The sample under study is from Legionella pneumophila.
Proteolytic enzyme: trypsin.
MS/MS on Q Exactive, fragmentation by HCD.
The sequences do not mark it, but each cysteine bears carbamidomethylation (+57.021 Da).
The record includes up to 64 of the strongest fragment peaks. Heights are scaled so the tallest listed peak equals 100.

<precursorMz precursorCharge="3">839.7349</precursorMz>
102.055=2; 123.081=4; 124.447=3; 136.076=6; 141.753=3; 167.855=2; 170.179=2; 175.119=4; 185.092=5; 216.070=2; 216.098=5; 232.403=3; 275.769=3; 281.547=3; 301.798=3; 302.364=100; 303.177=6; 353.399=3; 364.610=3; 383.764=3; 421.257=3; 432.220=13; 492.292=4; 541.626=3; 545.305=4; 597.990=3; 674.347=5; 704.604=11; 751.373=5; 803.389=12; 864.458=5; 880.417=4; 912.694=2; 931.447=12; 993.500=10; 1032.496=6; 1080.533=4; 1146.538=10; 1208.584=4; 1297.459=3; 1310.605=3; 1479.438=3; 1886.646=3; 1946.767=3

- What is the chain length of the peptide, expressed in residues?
  Its length is 22 residues.

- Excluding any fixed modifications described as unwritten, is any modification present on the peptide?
  No, none.

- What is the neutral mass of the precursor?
  2516.183 Da, found by subtracting 1.00728 from the m/z and multiplying the difference by 3.

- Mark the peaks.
  y(1) = 175.119 | y(2) = 303.177 | y(3) = 432.220 | y(4) = 545.305 | y(5) = 674.347 | y(6) = 803.389 | y(7) = 931.447 | y(8) = 1032.496 | y(9) = 1146.538 | b(4) = 421.257 | b(5) = 492.292 | b(8) = 751.373 | b(9) = 864.458 | b(10) = 993.500 | b(11) = 1080.533 | b(12) = 1208.584 | int(AGS) = 216.098 | imm(E) = 102.055 | imm(Y) = 136.076

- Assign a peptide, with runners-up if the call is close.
  LLGHAGSDIESQYNTQEEIEQR
Confidence in the match: confident, 99%
Other candidates: none in contention

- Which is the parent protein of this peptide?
  3-methyl-2-oxobutanoate dehydrogenase (2-methylpropanoyl-transferring) (JBJ86_00385, A0A2S6F2U4), residues 297 to 318 (not unique: other genes encoding it, 5).

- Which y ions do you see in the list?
  y1, y2, y3, y4, y5, y6, y7, y8 and y9.